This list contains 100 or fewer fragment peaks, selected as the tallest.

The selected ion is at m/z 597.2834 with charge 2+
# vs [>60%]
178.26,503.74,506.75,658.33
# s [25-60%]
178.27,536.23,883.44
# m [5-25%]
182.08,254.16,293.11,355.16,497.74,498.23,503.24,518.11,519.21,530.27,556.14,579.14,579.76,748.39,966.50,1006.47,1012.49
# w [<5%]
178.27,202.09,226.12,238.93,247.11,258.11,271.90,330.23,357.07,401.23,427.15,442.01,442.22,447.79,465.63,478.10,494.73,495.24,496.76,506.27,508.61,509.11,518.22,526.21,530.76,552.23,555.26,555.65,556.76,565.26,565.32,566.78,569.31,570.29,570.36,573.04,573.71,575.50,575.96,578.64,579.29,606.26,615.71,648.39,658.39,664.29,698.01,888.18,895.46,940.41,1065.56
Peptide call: RPFEQPQEY
Estimated confidence: secure, 99%
Lower-ranked matches: -
Modifications: none; Precursor mass error: +0.8 ppm; Intensity explained: 51%; Backbone bonds with an ion: 6 of 8; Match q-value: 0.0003; From protein: Intraflagellar transport protein 57 homolog (IFT57, Q9NWB7); Protein positions: 100-108; Neutral mass: 1192.552 Da; Order taken from the database: R1-P2, P6-Q7
Labelled peaks: b8(2+) 506.75; b5 658.33; y4 536.23; b7 883.44; b8 1012.49; y2-18 293.11; b4 530.27; internal EQP 355.16; b8-18(2+) 497.74; b8-17(2+) 498.23; y4-17 519.21; b2 254.16; y1 182.08; b7(2+) 442.22; b3 401.23; y7 940.41; y5 664.29; internal QP 226.12; y4-18 518.22; internal EQ 258.11

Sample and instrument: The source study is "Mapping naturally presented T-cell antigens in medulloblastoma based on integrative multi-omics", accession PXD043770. Species: Homo sapiens. Sample details: material: brain tumor tissue; clinical group: medulloblastoma; extract: HLA class I immunoprecipitation (W6/32). Enzyme: none (no digestion step). MS instrument: Orbitrap Fusion Lumos | fragmentation: CID.